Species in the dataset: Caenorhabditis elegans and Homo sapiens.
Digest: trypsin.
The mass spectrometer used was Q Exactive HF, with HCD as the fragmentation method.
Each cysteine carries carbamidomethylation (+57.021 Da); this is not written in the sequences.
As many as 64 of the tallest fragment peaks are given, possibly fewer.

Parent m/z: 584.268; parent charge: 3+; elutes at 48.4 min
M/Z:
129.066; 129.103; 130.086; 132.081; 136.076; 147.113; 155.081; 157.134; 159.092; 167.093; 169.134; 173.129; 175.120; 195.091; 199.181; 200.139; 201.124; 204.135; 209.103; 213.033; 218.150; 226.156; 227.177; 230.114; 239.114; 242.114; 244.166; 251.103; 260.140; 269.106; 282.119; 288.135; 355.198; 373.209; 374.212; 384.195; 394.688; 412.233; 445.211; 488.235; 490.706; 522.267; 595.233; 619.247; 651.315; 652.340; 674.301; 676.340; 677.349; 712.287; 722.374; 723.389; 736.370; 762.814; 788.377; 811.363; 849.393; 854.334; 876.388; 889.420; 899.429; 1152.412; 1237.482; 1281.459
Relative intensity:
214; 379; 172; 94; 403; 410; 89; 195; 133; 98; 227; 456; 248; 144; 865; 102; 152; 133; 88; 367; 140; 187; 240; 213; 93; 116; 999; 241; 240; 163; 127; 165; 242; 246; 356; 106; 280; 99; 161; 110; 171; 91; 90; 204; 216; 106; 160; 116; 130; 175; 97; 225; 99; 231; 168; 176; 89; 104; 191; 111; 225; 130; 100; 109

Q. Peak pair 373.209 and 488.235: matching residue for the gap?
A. The spacing of 115.026 matches aspartate (D), whose residue mass is 115.027.

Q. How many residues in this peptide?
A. It has 14 residues.

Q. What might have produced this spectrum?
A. IITWCEHHADDEPK, 0.99

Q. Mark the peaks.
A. y1 +K = 147.113, y2 +P = 244.166, y3 +E = 373.209, y4 +D = 488.235, y6 +AD = 674.301, y7 +H = 811.363, y10 +CEH = 1237.482, y10++ = 619.247, y11++ +W = 712.287, y12++ +T = 762.814, b2 +II = 227.177, y1-H2O = 129.103, y1-NH3 = 130.086, y2-H2O = 226.156, y3-H2O = 355.198, a2 = 199.181, imm(W) = 159.092

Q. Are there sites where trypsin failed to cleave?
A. The peptide contains none.

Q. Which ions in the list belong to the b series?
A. b2.

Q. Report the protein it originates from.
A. Skp1-related protein (skr-3, G5EE67, Caenorhabditis elegans), residues 66 to 79 (not unique: other genes encoding it, 1).